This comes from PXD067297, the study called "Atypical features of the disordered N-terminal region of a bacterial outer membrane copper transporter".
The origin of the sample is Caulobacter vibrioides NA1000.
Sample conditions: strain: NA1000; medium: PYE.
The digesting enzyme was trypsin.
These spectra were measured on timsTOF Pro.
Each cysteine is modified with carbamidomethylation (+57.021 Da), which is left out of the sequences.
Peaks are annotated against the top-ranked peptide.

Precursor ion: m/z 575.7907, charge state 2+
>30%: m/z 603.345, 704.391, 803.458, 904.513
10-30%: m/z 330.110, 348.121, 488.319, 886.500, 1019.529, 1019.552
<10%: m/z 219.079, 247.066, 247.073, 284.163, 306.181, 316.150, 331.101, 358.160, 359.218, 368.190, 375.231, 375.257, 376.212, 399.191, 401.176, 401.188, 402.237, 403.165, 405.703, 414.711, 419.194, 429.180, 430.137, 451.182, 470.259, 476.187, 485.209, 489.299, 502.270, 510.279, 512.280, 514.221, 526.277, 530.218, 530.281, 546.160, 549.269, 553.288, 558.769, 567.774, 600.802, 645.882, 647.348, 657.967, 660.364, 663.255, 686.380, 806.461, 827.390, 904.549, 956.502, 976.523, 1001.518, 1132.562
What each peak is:
| m/z | ion |
|---|---|
| 375.231 | y3 |
| 488.319 | y4 |
| 603.345 | y5 |
| 704.391 | y6 |
| 803.458 | y7 |
| 402.237 | y7^2 |
| 904.513 | y8 |
| 1019.529 | y9 |
| 510.279 | y9^2 |
| 247.073 | b2 |
| 348.121 | b3 |
| 663.255 | b6 |
| 686.380 | y6-18 |
| 886.500 | y8-18 |
| 1001.518 | y9-18 |
| 330.110 | b3-18 |
| 429.180 | b4-18 |
| 530.218 | b5-18 |
| 219.079 | a2 |
| 316.150 | internal-DTV |
Proposed peptide: MDTVTDLSLR (near certain)
Modified residues: none
Matched intensity: 72%
From protein: Probable acyl carrier protein CCNA_01221 (CCNA_01221, A0A0H3C7L7)
Protein positions: 4-13
Species: Caulobacter vibrioides
Measured neutral mass: 1149.567 Da
Order not fixed by the main ion series: S8-R10